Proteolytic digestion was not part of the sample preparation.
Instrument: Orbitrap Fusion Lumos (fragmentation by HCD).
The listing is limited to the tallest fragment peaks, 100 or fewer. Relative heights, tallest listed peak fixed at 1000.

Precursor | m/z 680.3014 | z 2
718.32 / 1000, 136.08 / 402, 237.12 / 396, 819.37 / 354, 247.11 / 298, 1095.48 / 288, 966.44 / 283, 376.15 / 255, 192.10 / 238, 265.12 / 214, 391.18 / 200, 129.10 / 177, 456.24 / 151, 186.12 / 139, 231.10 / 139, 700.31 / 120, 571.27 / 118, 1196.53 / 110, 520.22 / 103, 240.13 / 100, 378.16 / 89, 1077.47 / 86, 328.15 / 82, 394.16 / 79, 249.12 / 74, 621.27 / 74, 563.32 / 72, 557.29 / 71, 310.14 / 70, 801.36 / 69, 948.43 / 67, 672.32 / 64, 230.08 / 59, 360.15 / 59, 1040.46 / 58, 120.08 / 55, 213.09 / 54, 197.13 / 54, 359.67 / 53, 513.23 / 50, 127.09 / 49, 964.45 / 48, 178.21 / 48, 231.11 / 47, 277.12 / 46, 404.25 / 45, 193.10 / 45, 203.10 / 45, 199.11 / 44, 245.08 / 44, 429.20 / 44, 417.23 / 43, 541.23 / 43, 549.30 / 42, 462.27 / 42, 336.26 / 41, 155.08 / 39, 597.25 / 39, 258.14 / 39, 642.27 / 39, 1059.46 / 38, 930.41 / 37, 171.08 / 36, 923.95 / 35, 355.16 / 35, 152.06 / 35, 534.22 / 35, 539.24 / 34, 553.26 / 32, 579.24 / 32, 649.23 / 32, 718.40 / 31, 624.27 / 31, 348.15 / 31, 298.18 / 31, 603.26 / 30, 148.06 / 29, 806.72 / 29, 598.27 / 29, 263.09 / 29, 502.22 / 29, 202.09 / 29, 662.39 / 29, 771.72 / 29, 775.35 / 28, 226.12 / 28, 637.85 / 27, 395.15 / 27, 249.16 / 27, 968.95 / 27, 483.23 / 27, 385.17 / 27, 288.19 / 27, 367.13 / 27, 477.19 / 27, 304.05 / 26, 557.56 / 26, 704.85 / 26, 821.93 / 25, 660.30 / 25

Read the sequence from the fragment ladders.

For the precursor at m/z 680.3014 in charge state 2+, the neutral mass is 1358.588 Da.

y series, read from the C-terminus, starting from water plus a proton (19.018):
y1 148.06: +129.04 = E
y2 263.09: +115.03 = D
y3 391.18: +128.09 = K
y4 520.22: +129.04 = E
y5 621.27: +101.05 = T
y6 718.32: +97.05 = P
y7 819.37: +101.05 = T
y8 966.44: +147.07 = F
y9 1095.48: +129.04 = E
y10 1196.53: +101.05 = T
From the last y ion up to MH+: 163.07 = Y

b ions read from the N-terminal end; the starting point is a proton (1.007):
b2 265.12: +264.11 = a gap (could be T + Y, in either order)
b3 394.16: +129.04 = E
b4 541.23: +147.07 = F
b5 642.27: +101.04 = T

The peptide in the match is YTEFTPTEKDE, at 1358.588 Da by calculation.

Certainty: 0.99
Interpreted peaks: [(148.06, "y1"), (263.09, "y2"), (391.18, "y3"), (520.22, "y4"), (621.27, "y5"), (718.32, "y6"), (359.67, "y6++"), (819.37, "y7"), (966.44, "y8"), (1095.48, "y9"), (1196.53, "y10"), (265.12, "b2"), (394.16, "b3"), (541.23, "b4"), (642.27, "b5"), (245.08, "y2-H2O"), (502.22, "y4-H2O"), (603.26, "y5-H2O"), (700.31, "y6-H2O"), (801.36, "y7-H2O"), (948.43, "y8-H2O"), (1077.47, "y9-H2O"), (539.24, "y9-H2O++"), (247.11, "b2-H2O"), (376.15, "b3-H2O"), (624.27, "b5-H2O"), (237.12, "a2"), (513.23, "a4"), (199.11, "TP internal"), (203.10, "TE-CO internal"), (213.09, "TE-H2O internal"), (231.10, "TE internal"), (231.11, "FT-H2O internal"), (240.13, "EK-H2O internal"), (249.12, "FT internal"), (258.14, "EK internal"), (277.12, "EF internal"), (310.14, "PTE-H2O internal"), (328.15, "PTE internal"), (360.15, "TEF-H2O internal"), (378.16, "TEF internal"), (429.20, "TPTE internal"), (456.24, "PTEK internal"), (571.27, "PTEKD internal"), (120.08, "F immonium"), (136.08, "Y immonium")]